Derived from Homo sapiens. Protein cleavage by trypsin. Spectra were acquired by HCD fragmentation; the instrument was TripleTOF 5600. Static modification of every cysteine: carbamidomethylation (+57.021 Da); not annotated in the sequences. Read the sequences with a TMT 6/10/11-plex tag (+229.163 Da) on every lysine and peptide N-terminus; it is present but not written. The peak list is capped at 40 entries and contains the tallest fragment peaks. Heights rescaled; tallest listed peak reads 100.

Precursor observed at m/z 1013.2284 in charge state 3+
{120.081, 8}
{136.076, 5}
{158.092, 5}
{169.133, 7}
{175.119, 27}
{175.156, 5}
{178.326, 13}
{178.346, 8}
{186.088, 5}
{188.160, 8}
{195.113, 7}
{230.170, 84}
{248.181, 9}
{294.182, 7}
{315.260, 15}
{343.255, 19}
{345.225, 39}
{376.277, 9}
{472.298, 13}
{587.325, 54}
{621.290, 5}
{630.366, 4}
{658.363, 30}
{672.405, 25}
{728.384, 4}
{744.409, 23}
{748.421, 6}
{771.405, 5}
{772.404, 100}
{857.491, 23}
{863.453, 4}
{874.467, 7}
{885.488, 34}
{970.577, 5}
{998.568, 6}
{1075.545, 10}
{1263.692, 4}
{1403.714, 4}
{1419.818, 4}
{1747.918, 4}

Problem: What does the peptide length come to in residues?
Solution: The peptide has 23 residues.

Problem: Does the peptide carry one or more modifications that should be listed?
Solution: No.

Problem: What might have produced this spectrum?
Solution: IEDANLIPPVPDDKFQDLVDAVR [99%]

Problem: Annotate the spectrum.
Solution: 175.119 is y1, 345.225 is y3, 672.405 is y6, 1419.818 is y10, 343.255 is b1, 472.298 is b2, 587.325 is b3, 658.363 is b4, 772.404 is b5, 885.488 is b6, 998.568 is b7, 158.092 is y1-NH3, 315.260 is a1, 630.366 is a4, 744.409 is a5, 857.491 is a6, 970.577 is a7, 186.088 is internal AN, 195.113 is internal PP, 294.182 is internal PPV, 621.290 is internal PPVPDD, 748.421 is internal DKFQ, 120.081 is imm(F), 230.170 is intact tag

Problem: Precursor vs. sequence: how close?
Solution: Using the theoretical m/z of 1013.2252, one obtains an error of +3.2 ppm.

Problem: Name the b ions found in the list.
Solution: b1, b2, b3, b4, b5, b6 and b7.